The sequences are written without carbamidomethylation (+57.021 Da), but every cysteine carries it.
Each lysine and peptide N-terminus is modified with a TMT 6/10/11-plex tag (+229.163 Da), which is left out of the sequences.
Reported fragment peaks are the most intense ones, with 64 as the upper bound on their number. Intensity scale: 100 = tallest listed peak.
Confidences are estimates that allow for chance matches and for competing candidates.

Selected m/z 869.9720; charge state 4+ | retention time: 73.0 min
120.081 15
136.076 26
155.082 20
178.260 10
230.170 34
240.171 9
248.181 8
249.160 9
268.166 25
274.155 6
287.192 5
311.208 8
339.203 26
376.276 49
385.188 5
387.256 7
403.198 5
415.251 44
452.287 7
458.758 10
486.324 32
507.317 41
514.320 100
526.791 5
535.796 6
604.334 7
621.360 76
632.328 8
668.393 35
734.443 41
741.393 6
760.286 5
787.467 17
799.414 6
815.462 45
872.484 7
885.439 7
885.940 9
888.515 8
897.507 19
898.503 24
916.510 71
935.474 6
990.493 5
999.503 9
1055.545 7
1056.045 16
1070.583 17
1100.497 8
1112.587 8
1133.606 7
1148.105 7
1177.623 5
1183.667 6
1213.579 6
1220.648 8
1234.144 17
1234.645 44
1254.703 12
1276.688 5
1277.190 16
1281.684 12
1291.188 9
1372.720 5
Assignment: GQVPGFTPGLAILQVGDRDDSNLYINMK [0.99]
Mass error: +1.4 ppm
Matched intensity: 83%
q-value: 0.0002
Explained peaks:
y(1) 376.276
y(2) 507.317
y(3) 621.360
y(4) 734.443
y(5) 897.507
y(11)^2 799.414
y(13)^2 885.439
y(16)^2 1055.545
b(1) 287.192
b(2) 415.251
b(3) 514.320
b(5) 668.393
b(6) 815.462
b(7) 916.510
b(9) 1070.583
b(10) 1183.667
b(11) 1254.703
b(20)^2 1133.606
b(22)^2 1234.144
y(3)-NH3 604.334
y(15)-NH3^2 990.493
b(7)-H2O 898.503
b(23)-H2O^2 1281.684
a(2) 387.256
a(3) 486.324
a(6) 787.467
a(7) 888.515
int PG 155.082
int PGL 268.166
int PGLA 339.203
int PGFT 403.198
int PGLAI 452.287
imm. F 120.081
imm. Y 136.076
whole tag 230.170
y(13)^2 isotope 885.940
y(16)^2 isotope 1056.045
b(22)^2 isotope 1234.645

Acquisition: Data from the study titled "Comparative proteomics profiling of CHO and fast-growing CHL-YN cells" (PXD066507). Species: Cricetulus griseus. Recorded for this sample: tmt channels: CHO-K1-IgG cells, CHL-YN-IgG cells, lung tissue (triplicates); fraction: 12. Proteolytic enzyme: trypsin. These are HCD spectra acquired on Orbitrap Fusion Lumos.